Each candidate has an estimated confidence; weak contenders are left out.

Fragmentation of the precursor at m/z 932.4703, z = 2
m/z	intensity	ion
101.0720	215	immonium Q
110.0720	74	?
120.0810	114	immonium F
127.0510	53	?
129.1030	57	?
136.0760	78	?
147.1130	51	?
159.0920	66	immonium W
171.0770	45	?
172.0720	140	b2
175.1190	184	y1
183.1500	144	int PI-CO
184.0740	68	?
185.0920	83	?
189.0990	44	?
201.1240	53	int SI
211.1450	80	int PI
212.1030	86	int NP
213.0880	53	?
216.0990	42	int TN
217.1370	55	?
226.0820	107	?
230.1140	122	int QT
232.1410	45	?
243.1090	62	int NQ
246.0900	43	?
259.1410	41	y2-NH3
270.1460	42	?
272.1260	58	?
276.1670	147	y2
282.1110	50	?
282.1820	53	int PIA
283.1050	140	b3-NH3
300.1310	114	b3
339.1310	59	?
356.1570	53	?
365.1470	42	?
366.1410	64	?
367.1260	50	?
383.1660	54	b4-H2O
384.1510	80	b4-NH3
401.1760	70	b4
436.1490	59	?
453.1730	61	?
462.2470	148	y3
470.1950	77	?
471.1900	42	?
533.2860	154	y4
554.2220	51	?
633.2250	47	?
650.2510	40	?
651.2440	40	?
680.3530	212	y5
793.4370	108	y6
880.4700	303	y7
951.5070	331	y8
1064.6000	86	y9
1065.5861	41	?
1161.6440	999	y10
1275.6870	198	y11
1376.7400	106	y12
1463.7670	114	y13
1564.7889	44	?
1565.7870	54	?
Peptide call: GNQTSTNPIASIFAWTR
Reliability: 99%
Mods: none; Calculated mass: 1862.9275 Da; Share of listed intensity explained: 72%; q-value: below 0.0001; Source protein: Isocitrate dehydrogenase [NADP] (tca-5, V5ILI1); Protein's organism: Neurospora crassa

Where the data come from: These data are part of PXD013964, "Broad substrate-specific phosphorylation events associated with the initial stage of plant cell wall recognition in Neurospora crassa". This one is from Neurospora crassa. Experimental condition: strain: FGSC 2489; genotype: wild type; medium: Vogel's salts, pre-grown on 2% sucrose; treatment: cellobiose; dose: 0.5%; time: 2 minute. Enzymatic digestion was performed using trypsin. The measurements were made on Q Exactive.